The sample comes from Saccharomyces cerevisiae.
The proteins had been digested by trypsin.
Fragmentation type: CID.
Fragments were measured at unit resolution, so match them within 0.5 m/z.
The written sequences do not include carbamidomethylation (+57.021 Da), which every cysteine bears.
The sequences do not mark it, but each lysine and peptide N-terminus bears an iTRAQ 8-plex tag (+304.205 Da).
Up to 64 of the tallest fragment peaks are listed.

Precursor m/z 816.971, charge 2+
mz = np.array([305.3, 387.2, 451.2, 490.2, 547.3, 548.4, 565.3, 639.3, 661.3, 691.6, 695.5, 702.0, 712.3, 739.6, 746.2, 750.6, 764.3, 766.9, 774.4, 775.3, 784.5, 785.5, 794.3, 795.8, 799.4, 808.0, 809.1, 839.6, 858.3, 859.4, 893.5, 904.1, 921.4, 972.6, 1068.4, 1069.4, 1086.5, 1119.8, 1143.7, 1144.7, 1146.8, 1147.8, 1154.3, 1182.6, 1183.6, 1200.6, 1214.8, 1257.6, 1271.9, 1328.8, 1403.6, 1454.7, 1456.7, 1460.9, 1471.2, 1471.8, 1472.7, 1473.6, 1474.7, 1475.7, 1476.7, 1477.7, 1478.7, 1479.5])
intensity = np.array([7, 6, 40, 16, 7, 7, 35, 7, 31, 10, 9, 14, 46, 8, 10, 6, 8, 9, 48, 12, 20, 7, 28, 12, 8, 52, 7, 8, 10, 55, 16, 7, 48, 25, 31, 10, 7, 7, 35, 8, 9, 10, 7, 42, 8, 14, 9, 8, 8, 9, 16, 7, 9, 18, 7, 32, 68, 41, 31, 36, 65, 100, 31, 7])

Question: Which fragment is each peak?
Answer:
m/z 451.2: y1
m/z 565.3: y2
m/z 712.3: y3
m/z 859.4: y4
m/z 972.6: y5
m/z 1086.5: y6
m/z 1143.7: y7
m/z 490.2: b3
m/z 661.3: b5
m/z 774.4: b6
m/z 921.4: b7
m/z 1068.4: b8
m/z 1182.6: b9
m/z 548.4: y2-NH3
m/z 893.5: a7
m/z 808.0: precursor-H2O^2+
m/z 775.3: b6 isotope
m/z 1069.4: b8 isotope
m/z 1144.7: y7 isotope
m/z 1183.6: b9 isotope

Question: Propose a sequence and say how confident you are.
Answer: GGAGNIFFNK 99%

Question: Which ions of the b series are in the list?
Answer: b3, b5, b6, b7, b8 and b9.

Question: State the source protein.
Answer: Protein PAR32 (PAR32, Q12515), residues 160 to 169.

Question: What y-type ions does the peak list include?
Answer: y1, y2, y3, y4, y5, y6 and y7.